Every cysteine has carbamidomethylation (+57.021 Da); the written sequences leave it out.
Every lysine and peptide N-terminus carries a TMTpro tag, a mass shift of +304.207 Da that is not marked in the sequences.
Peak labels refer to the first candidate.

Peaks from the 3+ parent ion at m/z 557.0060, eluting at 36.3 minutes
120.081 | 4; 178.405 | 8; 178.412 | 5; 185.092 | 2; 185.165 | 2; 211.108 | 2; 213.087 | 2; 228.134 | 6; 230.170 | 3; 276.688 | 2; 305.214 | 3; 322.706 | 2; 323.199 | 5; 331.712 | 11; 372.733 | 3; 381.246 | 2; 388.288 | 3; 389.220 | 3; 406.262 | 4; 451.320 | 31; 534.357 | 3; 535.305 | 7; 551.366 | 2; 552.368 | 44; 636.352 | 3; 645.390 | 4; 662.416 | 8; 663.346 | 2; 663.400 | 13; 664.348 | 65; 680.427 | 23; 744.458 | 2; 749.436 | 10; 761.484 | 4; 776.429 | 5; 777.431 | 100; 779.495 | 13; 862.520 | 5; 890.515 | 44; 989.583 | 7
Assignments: 451.320 = y1, 552.368 = y2, 276.688 = y2^2, 680.427 = y3, 779.495 = y4, 406.262 = b1, 535.305 = b2, 664.348 = b3, 777.431 = b4, 890.515 = b5, 989.583 = b6, 534.357 = y2-H2O, 662.416 = y3-H2O, 663.400 = y3-NH3, 331.712 = y3-H2O^2, 761.484 = y4-H2O, 381.246 = y4-H2O^2, 636.352 = a3, 749.436 = a4, 862.520 = a5, 228.134 = VQ internal, 305.214 = tag ion
Proposed sequence: TEELIVQTK, probability 99%
Elemental formula: C62[13C]14H131N13[15N]4O23
Calculated monoisotopic mass: 1667.9955 Da
Mass error: +0.4 ppm
From protein: Neurolysin, mitochondrial (NLN, Q9BYT8)
Protein positions: 61-69

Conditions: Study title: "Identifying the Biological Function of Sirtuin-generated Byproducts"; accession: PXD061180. Sample species: Homo sapiens. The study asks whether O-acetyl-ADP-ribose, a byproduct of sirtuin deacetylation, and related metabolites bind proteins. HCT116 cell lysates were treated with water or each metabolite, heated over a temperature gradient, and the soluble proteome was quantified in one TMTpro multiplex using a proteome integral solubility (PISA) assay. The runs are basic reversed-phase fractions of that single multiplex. Sample details: strain: HCT116; material: cell lysate; extract: soluble fraction after 48-58 °C heat gradient; multiplexed treatments: water control, O-acetyl-ADP-ribose, ADP-ribose, nicotinamide, NAD, AMP (1 mM each). The protease used was trypsin. The peptide ions were fragmented by HCD; the mass spectrometer was Orbitrap Fusion Lumos.